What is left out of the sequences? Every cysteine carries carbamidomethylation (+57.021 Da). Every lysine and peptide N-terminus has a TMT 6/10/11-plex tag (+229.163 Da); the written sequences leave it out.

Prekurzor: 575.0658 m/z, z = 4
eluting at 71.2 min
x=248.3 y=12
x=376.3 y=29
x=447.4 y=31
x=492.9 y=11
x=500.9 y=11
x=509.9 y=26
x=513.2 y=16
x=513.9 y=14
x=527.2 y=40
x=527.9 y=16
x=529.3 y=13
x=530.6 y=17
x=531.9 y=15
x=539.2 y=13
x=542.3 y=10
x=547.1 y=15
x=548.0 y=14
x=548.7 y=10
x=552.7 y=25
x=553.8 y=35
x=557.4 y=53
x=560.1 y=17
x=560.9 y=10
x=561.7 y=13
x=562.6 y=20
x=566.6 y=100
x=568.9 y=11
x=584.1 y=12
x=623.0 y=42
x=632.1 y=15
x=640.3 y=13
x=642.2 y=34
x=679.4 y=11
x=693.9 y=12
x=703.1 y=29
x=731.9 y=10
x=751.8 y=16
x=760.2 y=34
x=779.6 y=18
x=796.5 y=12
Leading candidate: WILHNCIIYNGGNHK
Estimated confidence: confident, 99%
PTMs: only the fixed ones; Chemical formula: C99[13C]8H163N27[15N]2O25S; Theoretical neutral mass: 2296.2305 Da; Bond coverage: 9 of 14; Source protein: MYND-type zinc finger-containing chromatin reader ZMYND8 (ZMYND8, Q9ULU4); Location: 219-233; Species: Homo sapiens; Neutral mass: 2296.234 Da; Order taken from the database: W1-I2, Y9-N13
Labelled peaks: y1 (376.3), y2 (513.2), y7²⁺ (509.9), y8²⁺ (566.6), y9²⁺ (623.0), y10²⁺ (703.1), y11²⁺ (760.2), b2 (529.3), b3 (642.2), b5²⁺ (447.4), b6²⁺ (527.2), b7²⁺ (584.1), b8²⁺ (640.3)

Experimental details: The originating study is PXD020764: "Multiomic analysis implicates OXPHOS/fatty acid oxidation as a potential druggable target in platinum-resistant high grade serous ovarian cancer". In terms of species, the sample is from Homo sapiens. Paired high grade serous ovarian cancer cell lines taken from three patients before and after acquiring platinum resistance were treated with carboplatin (8 and 24 hours) or vehicle, in biological triplicate, and profiled by multiomics to find pathways linked to resistance. These runs are the acetylome of the cell lines, multiplexed as six TMT-10plex groups, each with a pooled bridge channel. Experimental condition: material: cells; health: high grade serous ovarian cancer; extract: acetyl-lysine peptide enrichment (acetylome); multiplexed conditions: cell line pairs (platinum-sensitive and resistant), carboplatin 8 h, 24 h or vehicle, plus bridge channel. Enzymatic digestion was performed using trypsin. Spectra were recorded on Orbitrap Fusion using CID fragmentation. The fragment scans are low resolution (about ±0.5 m/z).